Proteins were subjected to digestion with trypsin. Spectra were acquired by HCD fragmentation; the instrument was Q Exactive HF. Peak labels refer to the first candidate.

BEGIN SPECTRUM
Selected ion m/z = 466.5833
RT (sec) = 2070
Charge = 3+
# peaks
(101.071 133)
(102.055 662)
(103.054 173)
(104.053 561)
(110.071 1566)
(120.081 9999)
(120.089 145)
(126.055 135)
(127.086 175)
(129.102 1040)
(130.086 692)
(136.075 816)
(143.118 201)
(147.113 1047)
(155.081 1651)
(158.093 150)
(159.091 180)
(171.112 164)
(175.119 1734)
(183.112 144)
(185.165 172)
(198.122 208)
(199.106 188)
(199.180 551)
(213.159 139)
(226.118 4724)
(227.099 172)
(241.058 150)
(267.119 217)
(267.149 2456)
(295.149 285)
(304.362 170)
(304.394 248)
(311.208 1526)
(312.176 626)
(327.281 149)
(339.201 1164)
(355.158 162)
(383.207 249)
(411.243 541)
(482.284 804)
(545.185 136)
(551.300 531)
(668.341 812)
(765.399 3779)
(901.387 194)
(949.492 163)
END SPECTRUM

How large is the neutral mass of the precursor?
1396.728 Da [(m/z − 1.00728) × 3].

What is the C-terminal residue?
Arginine, symbol R.

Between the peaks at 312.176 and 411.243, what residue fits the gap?
Gap: 99.067 | Match: valine (V) | Residue mass: 99.068

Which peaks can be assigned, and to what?
imm E 102.055, imm H 110.071, imm F 120.081, internal PG-CO 127.086, internal AV-CO 143.118, internal PG 155.081, y1-NH3 158.093, internal AV 171.112, y1 175.119, internal PGA 226.118, a2 267.149, b2 295.149, y2 312.176, internal PGAL 339.201, internal PGEA 355.158, y7²⁺ 383.207, y3 411.243, y4 482.284, y6 668.341, y7 765.399

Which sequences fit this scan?
FFPGALPGEAVHR
Confidence: 99%
Close rivals: none close

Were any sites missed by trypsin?
No, none.

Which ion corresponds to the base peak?
m/z: 120.081 | Ion: imm F | Description: the immonium ion of phenylalanine